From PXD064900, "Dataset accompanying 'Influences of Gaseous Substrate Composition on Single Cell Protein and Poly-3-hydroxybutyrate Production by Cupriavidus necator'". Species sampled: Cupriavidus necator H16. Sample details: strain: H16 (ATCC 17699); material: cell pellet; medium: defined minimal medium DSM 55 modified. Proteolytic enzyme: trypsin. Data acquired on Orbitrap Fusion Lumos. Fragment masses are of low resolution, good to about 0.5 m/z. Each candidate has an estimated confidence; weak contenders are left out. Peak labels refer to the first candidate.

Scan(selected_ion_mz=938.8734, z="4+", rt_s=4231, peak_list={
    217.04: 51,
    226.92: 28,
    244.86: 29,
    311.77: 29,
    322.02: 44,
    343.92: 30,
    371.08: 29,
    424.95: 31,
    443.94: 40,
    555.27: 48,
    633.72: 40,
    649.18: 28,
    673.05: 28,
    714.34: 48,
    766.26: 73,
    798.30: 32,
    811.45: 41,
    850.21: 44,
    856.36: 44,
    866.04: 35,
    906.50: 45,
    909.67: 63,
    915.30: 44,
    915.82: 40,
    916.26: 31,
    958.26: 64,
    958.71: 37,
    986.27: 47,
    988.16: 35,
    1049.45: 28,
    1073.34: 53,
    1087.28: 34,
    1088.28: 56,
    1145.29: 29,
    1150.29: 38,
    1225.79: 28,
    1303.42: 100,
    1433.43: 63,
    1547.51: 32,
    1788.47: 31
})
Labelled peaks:
322.02 y2
915.30 y7
986.27 y8
766.26 y14 2+
866.04 y16 2+
909.67 y17 2+
1225.79 y22 2+
714.34 b6
958.26 b8
1087.28 b9
1303.42 b11
1547.51 b13
Possible identities: {"IVRDDDEDESEDEEEESAENGTDSAAPEHDDFR": "90%"}
Modifications: none
Formula: C148H218N42O73
Mass error: +0.2 ppm
Share of listed intensity explained: 37%
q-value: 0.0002
From protein: RNA polymerase sigma factor RpoS (rpoS, Q0K953)
Precursor neutral mass: 3751.464 Da
Order not fixed by the main ion series: I1-D6, E7-D8, S10-E11, D12-E13, A18-E19, N20-A25, P27-D31, F32-R33